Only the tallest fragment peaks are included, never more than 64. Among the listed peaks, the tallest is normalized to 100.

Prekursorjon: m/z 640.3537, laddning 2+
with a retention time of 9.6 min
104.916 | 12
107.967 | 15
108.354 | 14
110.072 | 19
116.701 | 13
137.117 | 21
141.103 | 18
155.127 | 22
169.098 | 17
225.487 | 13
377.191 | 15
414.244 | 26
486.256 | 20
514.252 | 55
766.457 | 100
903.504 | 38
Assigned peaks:
155.127 y1
414.244 y4
766.457 y8
903.504 y9
169.098 b2
377.191 b4
514.252 b5
137.117 y1-18
141.103 a2
486.256 a5
110.072 immonium H
Interpretation: APAHHPAAISTAK[Label:13C(6)15N(2)] (0.85)
Molecular formula: C50[13C]6H90N16[15N]2O16
Precursor mass error: +0.3 ppm
Explained intensity: 84%
Species: Homo sapiens

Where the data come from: Organism(s): Homo sapiens. Conditions of this sample: strain: SNU-16; material: cells; health: stomach cancer; fraction: fraction 6. The sample was digested using trypsin. Tandem mass spectra were obtained on Q Exactive by means of HCD fragmentation.